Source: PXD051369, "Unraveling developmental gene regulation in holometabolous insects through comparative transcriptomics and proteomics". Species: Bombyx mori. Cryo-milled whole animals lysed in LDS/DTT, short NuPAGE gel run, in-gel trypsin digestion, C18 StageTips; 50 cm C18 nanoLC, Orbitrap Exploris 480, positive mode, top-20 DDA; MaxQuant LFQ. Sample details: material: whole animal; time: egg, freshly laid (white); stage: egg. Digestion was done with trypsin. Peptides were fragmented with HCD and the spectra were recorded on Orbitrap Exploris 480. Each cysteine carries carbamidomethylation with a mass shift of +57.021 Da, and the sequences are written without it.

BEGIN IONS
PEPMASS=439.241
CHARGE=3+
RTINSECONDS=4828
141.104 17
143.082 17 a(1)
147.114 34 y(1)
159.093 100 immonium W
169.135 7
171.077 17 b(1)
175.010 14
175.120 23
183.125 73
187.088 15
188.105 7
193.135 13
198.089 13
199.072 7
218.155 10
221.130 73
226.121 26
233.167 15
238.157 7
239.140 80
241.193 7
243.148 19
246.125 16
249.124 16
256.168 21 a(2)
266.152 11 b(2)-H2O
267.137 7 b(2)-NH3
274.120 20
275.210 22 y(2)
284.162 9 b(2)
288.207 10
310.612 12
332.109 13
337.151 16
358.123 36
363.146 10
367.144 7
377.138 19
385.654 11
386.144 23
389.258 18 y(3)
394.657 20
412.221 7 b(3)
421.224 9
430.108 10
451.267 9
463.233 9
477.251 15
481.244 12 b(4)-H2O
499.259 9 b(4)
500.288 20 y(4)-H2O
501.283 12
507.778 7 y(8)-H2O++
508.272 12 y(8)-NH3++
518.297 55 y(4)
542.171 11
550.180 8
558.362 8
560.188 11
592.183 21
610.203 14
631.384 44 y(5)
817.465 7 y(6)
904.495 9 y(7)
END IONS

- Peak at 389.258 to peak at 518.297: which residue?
  The difference is 129.039, which corresponds to glutamate (E), residue mass 129.043.

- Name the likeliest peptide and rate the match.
  [+42.0106]-QIQSWIENKK
Probability correct: 85%
Competing matches: n/a